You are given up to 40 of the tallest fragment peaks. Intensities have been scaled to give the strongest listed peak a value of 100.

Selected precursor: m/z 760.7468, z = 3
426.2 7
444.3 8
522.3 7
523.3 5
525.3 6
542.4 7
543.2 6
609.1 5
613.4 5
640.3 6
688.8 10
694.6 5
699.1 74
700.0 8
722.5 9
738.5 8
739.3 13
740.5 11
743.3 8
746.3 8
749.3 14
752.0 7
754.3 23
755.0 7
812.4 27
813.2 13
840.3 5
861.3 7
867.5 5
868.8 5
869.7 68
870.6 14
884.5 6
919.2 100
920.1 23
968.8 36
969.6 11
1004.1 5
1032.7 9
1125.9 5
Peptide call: SEGAVVNVQPTDK[+304.2071]EFTVR
Match confidence: confident
Modified residues: a TMTpro tag on K13 | Chemical formula: C93[13C]7H163N25[15N]2O33 | Matched intensity: 63% | Protein: Immunoglobulin superfamily member 3 (IGSF3, O75054) | Residues: 267-284 | Species: Homo sapiens | Residues the ladder does not order: S1-E2, G3-A4, V8-Q9, P10-E14, F15-R18
Matched peaks:
- y13++, 919.2
- y9++, 699.1
- y12++, 869.7
- y14++, 968.8
- y11++, 812.4
- b8-NH3, 739.3
- y16+++, 688.8
- y16++, 1032.7
- b5, 444.3
- b8-H2O, 738.5
- b5-H2O, 426.2
- y4, 522.3
- b6-H2O, 525.3
- b9, 884.5
- b9-NH3, 867.5

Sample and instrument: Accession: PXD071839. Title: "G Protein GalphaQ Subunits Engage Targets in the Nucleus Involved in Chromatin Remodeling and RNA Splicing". Species: Homo sapiens. Proteins were cut into peptides with trypsin. Fragmentation was carried out by CID, with Orbitrap Fusion as the instrument. Low-resolution MS/MS; allow 0.5 m/z on fragment masses.